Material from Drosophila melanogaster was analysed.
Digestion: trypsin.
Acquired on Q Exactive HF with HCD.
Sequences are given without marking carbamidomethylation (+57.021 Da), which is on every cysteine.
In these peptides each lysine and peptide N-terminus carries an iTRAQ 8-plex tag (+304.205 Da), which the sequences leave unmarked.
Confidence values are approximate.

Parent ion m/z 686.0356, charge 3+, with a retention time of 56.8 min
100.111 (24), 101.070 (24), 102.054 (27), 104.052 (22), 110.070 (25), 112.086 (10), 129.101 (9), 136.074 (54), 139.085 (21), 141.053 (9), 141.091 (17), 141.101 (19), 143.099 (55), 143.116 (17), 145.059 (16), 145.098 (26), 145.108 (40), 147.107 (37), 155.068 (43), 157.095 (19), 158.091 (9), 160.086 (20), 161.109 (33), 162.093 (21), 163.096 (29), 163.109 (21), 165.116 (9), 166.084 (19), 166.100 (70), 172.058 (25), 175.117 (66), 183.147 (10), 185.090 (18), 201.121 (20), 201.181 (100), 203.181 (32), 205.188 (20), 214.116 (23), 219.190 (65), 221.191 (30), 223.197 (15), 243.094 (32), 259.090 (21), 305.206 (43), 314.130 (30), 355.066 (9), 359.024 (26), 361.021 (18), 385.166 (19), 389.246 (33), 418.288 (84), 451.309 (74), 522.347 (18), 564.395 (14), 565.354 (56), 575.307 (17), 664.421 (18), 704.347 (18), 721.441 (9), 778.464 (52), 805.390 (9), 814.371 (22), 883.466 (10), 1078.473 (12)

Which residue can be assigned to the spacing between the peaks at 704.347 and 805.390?
That is a gap of 101.043, so it matches threonine (T) (residue mass 101.048).

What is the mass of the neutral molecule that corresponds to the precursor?
First m/z − 1.00728, then × 3: 2055.085 Da.

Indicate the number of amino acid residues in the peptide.
A total of 17 residues.

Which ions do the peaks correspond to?
102.054 is imm. E; 112.086 is imm. R-17; 158.091 is y1-17; 175.117 is y1; 214.116 is int VGG; 305.206 is cleaved tag; 389.246 is y3; 418.288 is b1; 565.354 is b2; 575.307 is y5; 664.421 is b3; 704.347 is y6; 721.441 is b4; 778.464 is b5; 805.390 is y7; 1078.473 is y10

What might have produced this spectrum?
IFVGGISGDTTEADLTR
Certainty: 99%
Other possibilities: none

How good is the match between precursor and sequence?
The error is +2.9 ppm, given a calculated m/z of 686.0336.

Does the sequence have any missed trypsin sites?
No.